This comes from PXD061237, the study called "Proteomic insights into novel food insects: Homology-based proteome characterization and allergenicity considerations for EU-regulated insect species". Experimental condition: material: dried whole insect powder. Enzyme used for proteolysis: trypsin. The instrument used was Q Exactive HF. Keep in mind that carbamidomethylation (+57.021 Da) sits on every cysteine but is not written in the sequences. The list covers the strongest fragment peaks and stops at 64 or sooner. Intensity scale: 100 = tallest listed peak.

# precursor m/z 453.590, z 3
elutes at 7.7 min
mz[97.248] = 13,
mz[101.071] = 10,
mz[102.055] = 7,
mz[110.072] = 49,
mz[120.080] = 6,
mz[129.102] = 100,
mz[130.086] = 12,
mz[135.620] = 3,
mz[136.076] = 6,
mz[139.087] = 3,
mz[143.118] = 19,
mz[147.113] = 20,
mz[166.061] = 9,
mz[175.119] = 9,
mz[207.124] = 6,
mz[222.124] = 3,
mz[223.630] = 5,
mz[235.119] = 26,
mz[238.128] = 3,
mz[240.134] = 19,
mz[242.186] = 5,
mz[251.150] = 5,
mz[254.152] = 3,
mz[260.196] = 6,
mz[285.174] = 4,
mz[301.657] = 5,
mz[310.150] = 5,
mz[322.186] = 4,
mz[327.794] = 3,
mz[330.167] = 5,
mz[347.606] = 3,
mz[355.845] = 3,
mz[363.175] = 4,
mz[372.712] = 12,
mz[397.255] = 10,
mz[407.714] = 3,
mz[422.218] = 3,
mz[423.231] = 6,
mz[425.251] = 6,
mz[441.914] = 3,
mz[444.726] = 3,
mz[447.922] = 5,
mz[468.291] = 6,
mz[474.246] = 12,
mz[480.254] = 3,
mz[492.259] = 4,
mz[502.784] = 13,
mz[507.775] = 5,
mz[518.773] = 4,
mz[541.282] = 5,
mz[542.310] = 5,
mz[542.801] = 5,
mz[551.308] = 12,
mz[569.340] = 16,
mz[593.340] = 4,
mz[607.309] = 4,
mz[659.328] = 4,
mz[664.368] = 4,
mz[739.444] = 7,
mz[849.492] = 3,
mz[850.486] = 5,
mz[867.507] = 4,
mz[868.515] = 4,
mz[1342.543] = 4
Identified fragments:
immonium Q	101.071
a1	102.055
immonium H	110.072
y1-H2O	129.102
y1-NH3	130.086
y1	147.113
internal PH-CO	207.124
internal PH	235.119
b2-H2O	240.134
y2-H2O	242.186
internal HL	251.150
y2	260.196
y5^2	285.174
b5-H2O^2	301.657
internal TAH	310.150
internal AHL	322.186
b6-H2O^2	330.167
internal PHQ	363.175
y3	397.255
internal ITAH	423.231
y8-H2O^2	425.251
y4	468.291
b4-H2O	474.246
b4	492.259
y9^2	502.784
b10-H2O^2	541.282
y10-H2O^2	542.310
y10-NH3^2	542.801
y10^2	551.308
y5	569.340
b6-H2O	659.328
y7	739.444
y8-H2O	849.492
y8-NH3	850.486
y8	867.507
y8 iso1	868.515
Possible peptides:
1) EKPHQGITAHLK 99%
PTMs: none
Backbone bonds with an ion: 9 of 11
Protein match: Apolipophorins (Q9U943)
Neutral mass: 1357.748 Da